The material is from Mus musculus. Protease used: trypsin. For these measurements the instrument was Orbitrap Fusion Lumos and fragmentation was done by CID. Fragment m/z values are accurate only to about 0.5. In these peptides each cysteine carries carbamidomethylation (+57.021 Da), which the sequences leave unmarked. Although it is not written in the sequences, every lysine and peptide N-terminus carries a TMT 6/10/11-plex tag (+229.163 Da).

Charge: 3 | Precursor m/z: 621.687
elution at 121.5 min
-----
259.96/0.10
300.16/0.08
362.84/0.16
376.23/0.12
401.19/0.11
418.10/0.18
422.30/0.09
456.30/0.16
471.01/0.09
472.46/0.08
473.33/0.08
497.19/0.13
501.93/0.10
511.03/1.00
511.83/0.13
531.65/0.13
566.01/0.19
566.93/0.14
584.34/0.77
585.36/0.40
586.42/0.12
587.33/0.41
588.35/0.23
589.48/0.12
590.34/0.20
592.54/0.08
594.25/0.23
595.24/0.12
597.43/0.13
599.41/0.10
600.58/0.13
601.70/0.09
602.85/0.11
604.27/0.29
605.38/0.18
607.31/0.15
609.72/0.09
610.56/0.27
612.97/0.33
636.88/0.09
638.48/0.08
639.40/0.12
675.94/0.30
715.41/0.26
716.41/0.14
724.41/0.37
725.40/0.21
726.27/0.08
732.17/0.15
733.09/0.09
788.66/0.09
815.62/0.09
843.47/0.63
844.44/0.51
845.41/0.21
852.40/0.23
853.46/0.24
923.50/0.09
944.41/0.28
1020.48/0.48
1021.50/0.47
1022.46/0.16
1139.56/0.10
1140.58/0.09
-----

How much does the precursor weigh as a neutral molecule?
A neutral mass of 1862.039 Da follows from (m/z − 1.00728) × 3.

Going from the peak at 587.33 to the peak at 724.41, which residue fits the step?
The two peaks differ by 137.08; this matches histidine (H), residue mass 137.06.

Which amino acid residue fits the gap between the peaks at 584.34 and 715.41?
The distance between the peaks is 131.07, which fits the residue mass of methionine (M), 131.04.

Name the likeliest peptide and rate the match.
* LLQMQPAQHGEIIR | 99%

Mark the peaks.
511.03 [y9^2+] | 584.34 [b3] | 843.47 [b5] | 1020.48 [y9] | 587.33 [y5] | 724.41 [y6] | 715.41 [b4] | 852.40 [y7] | 725.40 [y6 isotope] | 456.30 [b2] | 362.84 [y6^2+] | 732.17 [b11^2+] | 716.41 [b4 isotope] | 401.19 [y3] | 1139.56 [b8] | 788.66 [b12^2+] | 923.50 [y8]